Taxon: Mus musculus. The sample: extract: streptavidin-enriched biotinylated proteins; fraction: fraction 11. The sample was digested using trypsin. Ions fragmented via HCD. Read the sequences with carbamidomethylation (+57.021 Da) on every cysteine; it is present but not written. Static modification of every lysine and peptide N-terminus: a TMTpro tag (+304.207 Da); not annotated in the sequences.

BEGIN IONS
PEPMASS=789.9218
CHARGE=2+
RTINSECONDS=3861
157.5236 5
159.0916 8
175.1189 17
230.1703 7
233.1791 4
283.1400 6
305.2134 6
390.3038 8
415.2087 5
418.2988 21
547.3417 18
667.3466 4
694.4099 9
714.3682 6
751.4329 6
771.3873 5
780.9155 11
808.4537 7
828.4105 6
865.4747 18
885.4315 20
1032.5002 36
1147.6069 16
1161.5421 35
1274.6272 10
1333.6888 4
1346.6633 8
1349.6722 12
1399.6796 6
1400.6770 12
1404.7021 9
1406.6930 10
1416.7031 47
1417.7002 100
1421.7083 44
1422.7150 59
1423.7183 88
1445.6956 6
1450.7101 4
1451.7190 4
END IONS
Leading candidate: LEFGGGPGQWAR
Est. probability: 0.99
Chemical formula: C66[13C]7H108N18[15N]2O19; Monoisotopic mass: 1577.8275 Da; Precursor mass error: +1.0 ppm; Cleavages seen: 9 of 11; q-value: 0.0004; Termini: one end was not made by the enzyme; Order not fixed by the main ion series: P7-Q9
Peak annotations: 175.12 (y(1)) | 714.37 (y(6)) | 771.39 (y(7)) | 828.41 (y(8)) | 885.43 (y(9)) | 1032.50 (y(10)) | 1161.54 (y(11)) | 418.30 (b(1)) | 547.34 (b(2)) | 694.41 (b(3)) | 751.43 (b(4)) | 808.45 (b(5)) | 865.47 (b(6)) | 1147.61 (b(9)) | 1333.69 (b(10)) | 415.21 (y(3)-NH3) | 390.30 (a(1)) | 780.92 (precursor-H2O++) | 283.14 (internal PGQ) | 159.09 (immonium W) | 305.21 (intact tag)